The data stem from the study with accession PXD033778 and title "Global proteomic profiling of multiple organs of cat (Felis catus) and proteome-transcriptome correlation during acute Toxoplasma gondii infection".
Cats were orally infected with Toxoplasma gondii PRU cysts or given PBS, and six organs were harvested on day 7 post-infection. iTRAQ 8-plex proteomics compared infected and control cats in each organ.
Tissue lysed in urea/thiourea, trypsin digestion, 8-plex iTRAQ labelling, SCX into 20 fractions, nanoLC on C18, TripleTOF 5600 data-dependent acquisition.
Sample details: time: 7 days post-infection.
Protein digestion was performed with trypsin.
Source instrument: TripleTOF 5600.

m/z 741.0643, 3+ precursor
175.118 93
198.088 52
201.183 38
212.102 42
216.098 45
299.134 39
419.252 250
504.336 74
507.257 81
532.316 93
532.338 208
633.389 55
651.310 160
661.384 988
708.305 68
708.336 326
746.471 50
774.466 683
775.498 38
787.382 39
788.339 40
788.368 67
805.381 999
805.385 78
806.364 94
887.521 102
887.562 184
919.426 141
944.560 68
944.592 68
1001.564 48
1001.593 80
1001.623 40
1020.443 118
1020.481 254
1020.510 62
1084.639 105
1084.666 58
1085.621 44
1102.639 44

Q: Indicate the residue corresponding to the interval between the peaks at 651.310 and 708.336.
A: A gap of 57.026 fits glycine (G), residue mass 57.021.

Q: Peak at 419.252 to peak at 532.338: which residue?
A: The residue mass of leucine or isoleucine (L/I) is 113.084, which matches the gap of 113.086.

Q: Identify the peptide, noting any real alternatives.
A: [iTRAQ8plex]-NLELLGGTVTNPGGSGTSSR - 99%

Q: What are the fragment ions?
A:
175.12  y1
198.09  internal TN-H2O
212.10  internal NP
216.10  internal TN
299.13  internal PGGS
419.25  b1
504.34  a2
507.26  y5
532.34  b2
633.39  a3
651.31  y7
661.38  b3
708.34  y8
746.47  a4
774.47  b4
787.38  y9-H2O
788.34  y9-NH3
805.38  y9
887.56  b5
919.43  y10
944.56  b6
1001.59  b7
1020.48  y11
1084.64  b8-H2O
1085.62  b8-NH3
1102.64  b8

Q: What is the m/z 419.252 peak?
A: m/z 419.252 is labelled b1, which refers to the first residue (N), charge 1+.

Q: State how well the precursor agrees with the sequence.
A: m/z (calc) = 741.0624; error = +2.6 ppm.

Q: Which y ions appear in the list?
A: y1, y5, y7, y8, y9, y10 and y11.

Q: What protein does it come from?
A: Syntaxin binding protein 2 (STXBP2, A0ABI8ABW8), residues 451 to 470.